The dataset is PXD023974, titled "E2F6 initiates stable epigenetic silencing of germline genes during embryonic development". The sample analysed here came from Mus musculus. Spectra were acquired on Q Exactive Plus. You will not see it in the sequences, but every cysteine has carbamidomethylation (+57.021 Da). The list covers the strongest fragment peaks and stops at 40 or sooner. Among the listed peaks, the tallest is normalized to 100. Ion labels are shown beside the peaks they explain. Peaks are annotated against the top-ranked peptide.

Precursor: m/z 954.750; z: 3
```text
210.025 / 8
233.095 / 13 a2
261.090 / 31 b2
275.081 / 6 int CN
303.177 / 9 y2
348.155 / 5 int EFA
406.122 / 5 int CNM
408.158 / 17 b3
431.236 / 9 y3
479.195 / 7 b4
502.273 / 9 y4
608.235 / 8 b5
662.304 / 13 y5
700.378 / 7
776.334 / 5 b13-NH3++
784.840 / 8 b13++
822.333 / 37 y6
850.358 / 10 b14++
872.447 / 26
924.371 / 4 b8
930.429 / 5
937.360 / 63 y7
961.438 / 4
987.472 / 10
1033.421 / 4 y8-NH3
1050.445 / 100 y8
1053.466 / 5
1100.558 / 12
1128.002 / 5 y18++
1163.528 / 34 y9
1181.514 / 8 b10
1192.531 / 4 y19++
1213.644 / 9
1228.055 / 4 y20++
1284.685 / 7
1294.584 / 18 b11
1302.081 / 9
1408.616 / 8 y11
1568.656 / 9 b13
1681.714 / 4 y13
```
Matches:
1) MEFAESQTKELCNMILDCCAQQR	confident
Mods: only the fixed ones
Calculated mass: 2861.2275 Da
Cleavages seen: 17 of 22
From protein: Pre-mRNA-splicing factor CWC22 homolog (Cwc22, Q8C5N3)
Protein positions: 478-500
Organism: Mus musculus
Neutral mass: 2861.228 Da
Stretches of unproven order: M1-E2, S6-T8, K9-E10, Q22-R23